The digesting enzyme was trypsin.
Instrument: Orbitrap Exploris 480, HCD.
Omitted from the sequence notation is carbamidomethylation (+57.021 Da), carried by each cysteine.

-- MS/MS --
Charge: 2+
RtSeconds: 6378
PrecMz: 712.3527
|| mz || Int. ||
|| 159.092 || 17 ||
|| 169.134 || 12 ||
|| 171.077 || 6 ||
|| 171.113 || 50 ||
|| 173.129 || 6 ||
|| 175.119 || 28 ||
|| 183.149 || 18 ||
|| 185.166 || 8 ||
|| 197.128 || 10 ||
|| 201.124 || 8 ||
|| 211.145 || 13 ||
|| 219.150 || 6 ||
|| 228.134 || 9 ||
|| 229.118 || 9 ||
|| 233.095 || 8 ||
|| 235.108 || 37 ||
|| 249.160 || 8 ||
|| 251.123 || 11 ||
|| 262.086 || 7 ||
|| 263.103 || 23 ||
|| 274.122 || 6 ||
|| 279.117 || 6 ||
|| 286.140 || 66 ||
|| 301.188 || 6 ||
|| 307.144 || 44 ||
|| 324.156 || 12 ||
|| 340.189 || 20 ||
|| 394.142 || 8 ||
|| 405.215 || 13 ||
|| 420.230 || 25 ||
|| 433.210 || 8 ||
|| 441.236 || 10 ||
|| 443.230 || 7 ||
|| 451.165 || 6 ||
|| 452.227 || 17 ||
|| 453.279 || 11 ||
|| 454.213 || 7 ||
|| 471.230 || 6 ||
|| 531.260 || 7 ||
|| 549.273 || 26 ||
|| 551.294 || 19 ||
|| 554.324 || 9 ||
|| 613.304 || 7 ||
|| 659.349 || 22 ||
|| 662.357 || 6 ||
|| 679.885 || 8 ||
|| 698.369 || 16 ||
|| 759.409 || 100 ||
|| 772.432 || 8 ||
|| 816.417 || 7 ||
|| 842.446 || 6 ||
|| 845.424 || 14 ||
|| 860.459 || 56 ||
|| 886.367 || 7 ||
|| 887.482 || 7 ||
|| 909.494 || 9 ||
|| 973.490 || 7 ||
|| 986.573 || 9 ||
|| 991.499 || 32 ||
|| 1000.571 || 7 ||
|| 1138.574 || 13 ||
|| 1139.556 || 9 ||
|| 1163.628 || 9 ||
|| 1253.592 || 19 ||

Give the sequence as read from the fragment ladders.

Converting the precursor at m/z 712.3527 (2+) to neutral mass gives 1422.691 Da.

y ladder, starting at 19.018 for water plus a proton, read from the C-terminus:
y2 307.144: +288.126 = a gap that could be C(+57.02) + K
y3 420.230: +113.086 = L/I
y4 549.273: +129.043 = E
y5 662.357: +113.084 = L/I
y6 759.409: +97.052 = P
y7 860.459: +101.050 = T
y8 991.499: +131.040 = M
y9 1138.574: +147.075 = F
y10 1253.592: +115.018 = D
Step from the last y ion to MH+: 170.11 = a gap that could be A + V, or G + L/I

The b ions, taken from the N-terminus, build up from a proton (1.007):
b2 171.113: +170.106 = a gap that could be A + V, or G + L/I
b3 286.140: +115.027 = D
b4 433.210: +147.070 = F

Putting the steps together: <gap 170.106>DFMTPLEL<gap 288.126>. This is not a full sequence. L is written for L/I.

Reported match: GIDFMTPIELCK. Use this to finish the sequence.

Gap 170.106 -> GI (170.106)
Gap 288.126 -> C(cam)K (288.126)
The whole peptide comes to 1422.689 Da, against 1422.691 measured.

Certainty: 0.99
Peak assignments: 307.144 (y2) | 420.230 (y3) | 549.273 (y4) | 662.357 (y5) | 759.409 (y6) | 860.459 (y7) | 991.499 (y8) | 1138.574 (y9) | 1253.592 (y10) | 171.113 (b2) | 286.140 (b3) | 433.210 (b4) | 531.260 (y4-H2O) | 842.446 (y7-H2O) | 973.490 (y8-H2O) | 405.215 (a4) | 183.149 (internal PI-CO) | 201.124 (internal ID-CO) | 211.145 (internal PI) | 229.118 (internal ID) | 233.095 (internal MT) | 235.108 (internal DF-CO) | 251.123 (internal FM-CO) | 263.103 (internal DF) | 274.122 (internal LC) | 279.117 (internal FM) | 340.189 (internal PIE) | 394.142 (internal DFM) | 441.236 (internal TPIE) | 613.304 (internal PIELC)